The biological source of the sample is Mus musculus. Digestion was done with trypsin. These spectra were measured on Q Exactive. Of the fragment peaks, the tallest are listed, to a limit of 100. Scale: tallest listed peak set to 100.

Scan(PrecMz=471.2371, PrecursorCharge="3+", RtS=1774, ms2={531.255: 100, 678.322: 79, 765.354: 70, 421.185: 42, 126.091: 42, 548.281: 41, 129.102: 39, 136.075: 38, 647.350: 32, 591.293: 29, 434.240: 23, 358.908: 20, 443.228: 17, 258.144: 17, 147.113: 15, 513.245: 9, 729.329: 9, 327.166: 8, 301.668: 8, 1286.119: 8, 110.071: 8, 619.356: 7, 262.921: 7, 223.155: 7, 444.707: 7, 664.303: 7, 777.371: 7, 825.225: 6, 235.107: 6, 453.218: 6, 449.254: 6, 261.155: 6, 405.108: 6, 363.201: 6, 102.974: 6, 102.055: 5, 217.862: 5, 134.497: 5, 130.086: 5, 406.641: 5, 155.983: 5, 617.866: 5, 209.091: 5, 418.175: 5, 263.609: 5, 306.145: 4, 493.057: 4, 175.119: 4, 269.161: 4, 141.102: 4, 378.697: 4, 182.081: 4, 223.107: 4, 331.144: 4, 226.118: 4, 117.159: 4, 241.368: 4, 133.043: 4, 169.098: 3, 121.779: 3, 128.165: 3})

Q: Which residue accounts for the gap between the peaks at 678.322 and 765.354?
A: The peaks are 87.032 apart, matching serine (S) with residue mass 87.032.

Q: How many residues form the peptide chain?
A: 12 residues.

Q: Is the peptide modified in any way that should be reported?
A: Yes, the following: acetylation on K9 and carbamidomethylation on C10.

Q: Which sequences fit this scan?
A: KAYANVSSK(+42.01)C(+57.02)NK (confidence 0.99)

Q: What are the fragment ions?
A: immonium K(ac)-NH3 126.091; y1-H2O 129.102; y1-NH3 130.086; immonium C(cam) 133.043; immonium Y 136.075; y1 147.113; int AY 235.107; int SK(+42.01) 258.144; y2 261.155; int AYA 306.145; int K(+42.01)C(+57.02) 331.144; b3 363.201; int SK(+42.01)C(+57.02) 418.175; y3 421.185; b4 434.240; b5-NH3 531.255; b5 548.281; y4 591.293; a6 619.356; b6 647.350; y5 678.322; y6 765.354

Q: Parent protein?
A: Titin (Ttn, A2ASS6), residues 25949 to 25960.

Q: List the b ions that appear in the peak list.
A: b3, b4, b5 and b6.

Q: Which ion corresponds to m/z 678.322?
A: m/z 678.322 is y5: the last 5 residues (SKCNK), charge 1+.

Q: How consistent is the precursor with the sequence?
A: Calculated m/z: 471.2381; error: -2.2 ppm.